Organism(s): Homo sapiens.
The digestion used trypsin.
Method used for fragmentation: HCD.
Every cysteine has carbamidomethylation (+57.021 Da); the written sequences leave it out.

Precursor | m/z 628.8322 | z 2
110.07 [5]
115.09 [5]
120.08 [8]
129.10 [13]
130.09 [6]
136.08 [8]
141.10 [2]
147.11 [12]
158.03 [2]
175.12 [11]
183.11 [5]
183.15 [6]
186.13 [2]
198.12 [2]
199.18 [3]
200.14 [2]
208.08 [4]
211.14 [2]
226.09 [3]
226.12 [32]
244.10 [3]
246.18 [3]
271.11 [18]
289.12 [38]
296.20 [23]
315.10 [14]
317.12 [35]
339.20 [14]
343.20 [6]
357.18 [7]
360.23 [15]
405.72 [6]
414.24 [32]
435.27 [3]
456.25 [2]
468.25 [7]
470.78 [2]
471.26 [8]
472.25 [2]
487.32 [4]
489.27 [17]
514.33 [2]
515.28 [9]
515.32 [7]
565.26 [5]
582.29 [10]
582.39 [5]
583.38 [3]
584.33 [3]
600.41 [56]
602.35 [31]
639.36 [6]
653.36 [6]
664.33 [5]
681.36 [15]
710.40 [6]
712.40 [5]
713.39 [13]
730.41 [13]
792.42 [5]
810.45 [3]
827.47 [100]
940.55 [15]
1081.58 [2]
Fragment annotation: y1 +K at 147.11 | y2 +V at 246.18 | y3 +N at 360.23 | y4 +E at 489.27 | y5 +I at 602.35 | y6 +Q at 730.41 | y7 +P at 827.47 | y7^2+ at 414.24 | y8 +L at 940.55 | y8^2+ at 470.78 | y1-NH3 at 130.09 | y3-NH3 at 343.20 | y4-H2O at 471.26 | y6-H2O at 712.40 | y6-NH3 at 713.39 | y7-NH3^2+ at 405.72 | a1 at 129.10 | int(LP-CO) at 183.15 | int(PQ-CO) at 198.12 | int(LP) at 211.14 | int(PQ) at 226.12 | int(LPQ) at 339.20 | int(IEN) at 357.18 | int(IENV) at 456.25 | int(PQIE) at 468.25 | int(PQIEN) at 582.29 | int(PQIENV) at 681.36
Peptide call: (+43.01)-LCLPQIENVK
Est. probability: 0.90
Calculated mass: 1255.6595 Da
Error: -7.6 ppm
Share of listed intensity explained: 55%
Cleavages seen: 8 of 9
Order taken from the database: L1-C2